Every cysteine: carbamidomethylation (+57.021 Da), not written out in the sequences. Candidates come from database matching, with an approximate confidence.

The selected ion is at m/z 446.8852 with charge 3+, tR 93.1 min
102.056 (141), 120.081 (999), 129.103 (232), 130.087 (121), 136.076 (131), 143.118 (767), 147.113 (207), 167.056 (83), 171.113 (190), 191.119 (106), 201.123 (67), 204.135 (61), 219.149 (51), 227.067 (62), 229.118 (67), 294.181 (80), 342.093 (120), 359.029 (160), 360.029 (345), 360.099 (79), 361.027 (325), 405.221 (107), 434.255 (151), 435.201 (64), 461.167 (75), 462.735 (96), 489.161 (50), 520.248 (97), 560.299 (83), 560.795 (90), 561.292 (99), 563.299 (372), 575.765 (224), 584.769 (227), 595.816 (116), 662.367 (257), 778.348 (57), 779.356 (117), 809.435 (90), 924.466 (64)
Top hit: AVEDDFVEMRK - confident, 99%
Modifications: none; Molecular formula: C57H91N15O20S; Calculated monoisotopic mass: 1337.6286 Da; Explained intensity: 66%; Organism: Homo sapiens; Order not shown by the fragments: A1-V2, M9-R10
Ions assigned:
102.056 141 imm(E)
120.081 999 imm(F)
129.103 232 y1-H2O
130.087 121 y1-NH3
136.076 131 ?
143.118 767 a2
147.113 207 y1
167.056 83 ?
171.113 190 b2
191.119 106 ?
201.123 67 int. VE-CO
204.135 61 ?
219.149 51 ?
227.067 62 ?
229.118 67 int. VE
294.181 80 ?
342.093 120 ?
359.029 160 ?
360.029 345 ?
360.099 79 ?
361.027 325 ?
405.221 107 y6²⁺
434.255 151 y3
435.201 64 ?
461.167 75 ?
462.735 96 y7²⁺
489.161 50 ?
520.248 97 y8²⁺
560.299 83 ?
560.795 90 ?
561.292 99 ?
563.299 372 y4
575.765 224 y9-H2O²⁺
584.769 227 y9²⁺
595.816 116 ?
662.367 257 y5
778.348 57 ?
779.356 117 ?
809.435 90 y6
924.466 64 y7

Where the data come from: Derived from Homo sapiens. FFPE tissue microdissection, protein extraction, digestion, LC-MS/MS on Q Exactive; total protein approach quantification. Recorded for this sample: material: colorectal tissue, microdissected cells (FFPE); clinical group: adenoma. Cleaved with trypsin. Method used for fragmentation: HCD.